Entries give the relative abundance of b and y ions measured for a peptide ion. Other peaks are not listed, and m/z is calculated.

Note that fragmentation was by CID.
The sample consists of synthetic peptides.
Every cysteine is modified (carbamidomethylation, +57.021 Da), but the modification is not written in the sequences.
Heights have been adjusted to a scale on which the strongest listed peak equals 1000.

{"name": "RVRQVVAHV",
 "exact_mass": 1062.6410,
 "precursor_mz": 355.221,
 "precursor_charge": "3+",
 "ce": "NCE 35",
 "peaks": [[473.788, 1000, "b8 2+"], [404.743, 500, "y7 2+"], [118.086, 50, "y1"], [206.643, 30, "b3 2+"], [369.740, 30, "b6 2+"], [255.145, 20, "y2"], [326.182, 20, "y3"], [425.251, 20, "y4"], [256.177, 10, "b2"], [270.672, 10, "b4 2+"]]}

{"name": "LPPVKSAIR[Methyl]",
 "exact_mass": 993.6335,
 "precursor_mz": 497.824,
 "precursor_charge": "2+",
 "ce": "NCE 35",
 "peaks": [[441.282, 1000, "y8 2+"], [784.504, 1000, "y7"], [392.756, 640, "y7 2+"], [211.144, 150, "b2"], [460.288, 140, "y4"], [588.383, 140, "y5"], [687.451, 80, "y6"], [407.265, 50, "b4"], [189.135, 40, "y1"], [373.256, 40, "y3"], [347.218, 30, "b7 2+"], [535.360, 30, "b5"], [806.513, 30, "b8"], [294.695, 20, "y5 2+"], [302.219, 20, "y2"], [308.197, 20, "b3"], [693.429, 10, "b7"], [881.557, 10, "y8"]]}

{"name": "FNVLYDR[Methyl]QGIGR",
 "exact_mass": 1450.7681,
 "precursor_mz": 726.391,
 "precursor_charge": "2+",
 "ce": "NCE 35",
 "peaks": [[350.714, 1000, "y6 2+"], [700.421, 470, "y6"], [262.119, 300, "b2"], [361.187, 230, "b3"], [1277.664, 150, "b11"], [595.836, 130, "y10 2+"], [402.246, 120, "y4"], [530.305, 120, "y5"], [637.334, 120, "b5"], [652.857, 120, "y11 2+"], [922.478, 110, "b7"], [752.361, 90, "b6"], [554.283, 80, "b9 2+"], [408.228, 70, "y7 2+"], [546.301, 70, "y9 2+"], [639.336, 70, "b11 2+"], [1220.642, 60, "b10"], [474.271, 50, "b4"], [610.825, 50, "b10 2+"], [1107.558, 50, "b9"], [232.140, 40, "y2"], [489.759, 40, "y8 2+"], [1050.537, 40, "b8"], [345.224, 30, "y3"], [815.448, 30, "y7"], [978.512, 30, "y8"], [1190.664, 30, "y10"], [1091.596, 20, "y9"], [1304.707, 20, "y11"], [461.743, 10, "b7 2+"]]}

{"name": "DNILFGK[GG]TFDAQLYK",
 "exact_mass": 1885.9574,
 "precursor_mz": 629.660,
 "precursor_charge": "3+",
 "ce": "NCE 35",
 "peaks": [[772.909, 1000, "y12 2+"], [716.367, 580, "y11 2+"], [829.451, 290, "y13 2+"], [343.161, 250, "b3"], [230.077, 220, "b2"], [737.383, 220, "y6"], [642.833, 210, "y10 2+"], [603.314, 130, "b5"], [456.245, 120, "b4"], [493.253, 110, "y8 2+"], [884.451, 110, "y7"], [985.499, 90, "y8"], [614.322, 60, "y9 2+"], [789.402, 60, "b13 2+"], [1431.727, 60, "y11"], [212.134, 50, "y3 2+"], [622.356, 50, "y5"], [1284.658, 50, "y10"], [310.176, 40, "y2"], [442.729, 40, "y7 2+"], [551.319, 40, "y4"], [575.798, 40, "b9 2+"], [423.260, 30, "y3"], [502.264, 30, "b8 2+"], [660.335, 30, "b6"], [870.933, 30, "b14 2+"], [902.473, 30, "b7"], [668.830, 20, "b11 2+"], [886.473, 20, "y14 2+"], [1003.521, 20, "b8"], [1544.811, 20, "y12"], [311.682, 10, "y5 2+"], [369.195, 10, "y6 2+"], [451.740, 10, "b7 2+"], [732.859, 10, "b12 2+"]]}